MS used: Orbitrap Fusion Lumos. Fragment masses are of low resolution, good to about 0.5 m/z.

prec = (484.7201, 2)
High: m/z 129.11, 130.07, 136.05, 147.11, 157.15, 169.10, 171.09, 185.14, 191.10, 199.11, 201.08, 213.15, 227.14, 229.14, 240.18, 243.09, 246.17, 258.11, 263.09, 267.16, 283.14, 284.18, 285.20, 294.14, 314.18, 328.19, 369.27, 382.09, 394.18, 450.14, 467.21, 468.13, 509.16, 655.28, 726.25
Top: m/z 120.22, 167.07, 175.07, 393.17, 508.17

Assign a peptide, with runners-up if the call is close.
1) (-nh3)-QMAFDFAR (99%)

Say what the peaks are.
y1+ 175.07, y2+ 246.17, y3+ 393.17, y4+ 508.17, y5+ 655.28, y5++ 328.19, y6+ 726.25, b2+ 243.09, b3+ 314.18, y1-H2O+ 157.15, y2-NH3+ 229.14, Imm-F 120.22, y3+ iso1 394.18, y4+ iso1 509.16

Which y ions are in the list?
y1, y2, y3, y4, y5 and y6.

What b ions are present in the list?
b2 and b3.

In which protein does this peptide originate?
Clathrin coat assembly protein AP180 (Snap91, Q61548), residues 140 to 147.

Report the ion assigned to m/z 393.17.
Assignment for m/z 393.17: y3+, i.e. the last 3 residues (FAR), charge 1+.